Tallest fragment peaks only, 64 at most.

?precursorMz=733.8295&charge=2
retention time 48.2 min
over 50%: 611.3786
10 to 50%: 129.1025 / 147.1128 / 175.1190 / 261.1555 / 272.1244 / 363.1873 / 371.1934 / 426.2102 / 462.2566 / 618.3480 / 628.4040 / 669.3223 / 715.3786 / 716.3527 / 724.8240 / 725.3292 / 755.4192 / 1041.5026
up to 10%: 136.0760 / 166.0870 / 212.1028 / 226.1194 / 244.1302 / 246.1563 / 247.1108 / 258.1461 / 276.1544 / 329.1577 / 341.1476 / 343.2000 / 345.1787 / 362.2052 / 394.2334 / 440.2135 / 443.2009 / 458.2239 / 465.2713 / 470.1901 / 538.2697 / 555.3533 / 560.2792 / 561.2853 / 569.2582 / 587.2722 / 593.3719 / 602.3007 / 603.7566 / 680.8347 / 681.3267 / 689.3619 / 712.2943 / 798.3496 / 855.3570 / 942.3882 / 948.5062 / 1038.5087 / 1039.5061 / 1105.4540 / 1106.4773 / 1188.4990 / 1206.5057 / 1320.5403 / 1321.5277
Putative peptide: RD(cam)NPEEGSYTNK (confidence 0.40) / (cam)-RDNPEEGSYTNK (confidence 0.25)
The doubt is over which residue is modified.
Observed mass: 1465.644 Da
Interpreted peaks for the first candidate:
- 129.1025: y1-H2O
- 725.3292: prec-NH3++
- 724.8240: prec-H2O++
- 669.3223: y6
- 147.1128: y1
- 261.1555: y2
- 942.3882: b8
- 798.3496: b6
- 136.0760: Y immonium
- 244.1302: y2-NH3
- 1206.5057: b10
- 470.1901: int(NPEE)
- 1105.4540: b9
- 362.2052: y3
- 1320.5403: b11
- 345.1787: y3-NH3
- 443.2009: b3
- 855.3570: b7
- 341.1476: int(NPE)
- 603.7566: b10++
- 1188.4990: b10-H2O
- 329.1577: b2

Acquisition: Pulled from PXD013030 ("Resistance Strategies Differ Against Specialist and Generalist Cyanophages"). Digestion enzyme: trypsin. Mass spectrometer: Q Exactive. Fragmentation method: HCD.